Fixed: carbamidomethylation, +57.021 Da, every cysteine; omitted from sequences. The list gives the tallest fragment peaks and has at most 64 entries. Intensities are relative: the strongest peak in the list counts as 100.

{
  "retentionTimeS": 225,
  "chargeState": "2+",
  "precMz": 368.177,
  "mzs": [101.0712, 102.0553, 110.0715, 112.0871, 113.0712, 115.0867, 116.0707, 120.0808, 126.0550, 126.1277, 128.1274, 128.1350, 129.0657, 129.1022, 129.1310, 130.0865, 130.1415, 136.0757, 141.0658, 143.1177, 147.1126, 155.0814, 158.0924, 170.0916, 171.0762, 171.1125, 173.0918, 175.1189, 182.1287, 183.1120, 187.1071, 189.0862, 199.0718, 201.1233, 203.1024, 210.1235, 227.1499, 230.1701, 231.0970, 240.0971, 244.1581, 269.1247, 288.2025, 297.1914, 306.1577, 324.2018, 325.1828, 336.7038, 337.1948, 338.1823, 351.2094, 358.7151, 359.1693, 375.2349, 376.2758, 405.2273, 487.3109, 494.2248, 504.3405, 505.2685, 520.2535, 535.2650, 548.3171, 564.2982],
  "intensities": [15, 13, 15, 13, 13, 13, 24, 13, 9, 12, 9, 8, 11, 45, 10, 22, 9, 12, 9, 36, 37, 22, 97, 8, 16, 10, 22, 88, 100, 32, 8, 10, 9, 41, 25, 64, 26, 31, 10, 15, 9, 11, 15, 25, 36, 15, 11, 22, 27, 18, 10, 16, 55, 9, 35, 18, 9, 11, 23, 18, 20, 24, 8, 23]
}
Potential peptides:
1. AGVMSDR | favoured
Observed mass: 734.339 Da
Identified fragments: 101.0712 is a(2) | 112.0871 is R-NH3 immonium | 129.0657 is b(2) | 158.0924 is y(1)-NH3 | 175.1189 is y(1) | 210.1235 is b(3)-H2O | 359.1693 is b(4)

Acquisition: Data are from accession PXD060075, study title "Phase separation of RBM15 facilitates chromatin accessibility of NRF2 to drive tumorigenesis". The sample analysed here came from Homo sapiens. Conditions of this sample: extract: immunoprecipitate, in-gel digest. Digestion: trypsin. Instrument: Q Exactive, HCD.